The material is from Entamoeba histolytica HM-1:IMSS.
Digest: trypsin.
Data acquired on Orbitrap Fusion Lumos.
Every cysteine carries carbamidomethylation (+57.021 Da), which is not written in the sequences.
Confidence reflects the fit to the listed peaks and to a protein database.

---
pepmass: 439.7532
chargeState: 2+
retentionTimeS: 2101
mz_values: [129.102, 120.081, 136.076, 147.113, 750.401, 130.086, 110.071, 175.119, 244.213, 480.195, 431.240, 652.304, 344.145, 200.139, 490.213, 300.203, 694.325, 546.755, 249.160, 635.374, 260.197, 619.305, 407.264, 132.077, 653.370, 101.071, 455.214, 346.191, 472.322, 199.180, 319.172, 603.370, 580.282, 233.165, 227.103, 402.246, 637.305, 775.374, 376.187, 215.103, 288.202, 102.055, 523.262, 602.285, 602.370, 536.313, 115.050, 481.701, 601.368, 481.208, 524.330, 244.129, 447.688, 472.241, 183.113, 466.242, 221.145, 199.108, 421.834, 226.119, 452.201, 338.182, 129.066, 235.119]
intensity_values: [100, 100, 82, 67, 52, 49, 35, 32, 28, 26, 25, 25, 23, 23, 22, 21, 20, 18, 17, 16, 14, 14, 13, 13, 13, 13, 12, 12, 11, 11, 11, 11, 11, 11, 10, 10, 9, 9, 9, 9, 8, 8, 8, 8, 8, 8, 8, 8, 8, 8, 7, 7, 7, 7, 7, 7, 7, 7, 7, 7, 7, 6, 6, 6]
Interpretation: KDVEFIK - almost certain, 99%
Formula: C41H67N9O12
Error: +1.1 ppm
Explained intensity: 47%
Cleavages seen: 6 of 6
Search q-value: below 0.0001
Precursor neutral mass: 877.492 Da
Order taken from the database: none
Ion assignments: 147.11 is y1 | 260.20 is y2 | 407.26 is y3 | 536.31 is y4 | 635.37 is y5 | 750.40 is y6 | 244.13 is b2 | 472.24 is b4 | 619.31 is b5 | 129.10 is y1-H2O | 130.09 is y1-NH3 | 226.12 is b2-H2O | 227.10 is b2-NH3 | 455.21 is b4-NH3 | 602.29 is b5-NH3 | 431.24 is prec-NH3++ | 344.15 is internal DVE | 376.19 is internal VEF | 102.06 is Imm-E | 120.08 is Imm-F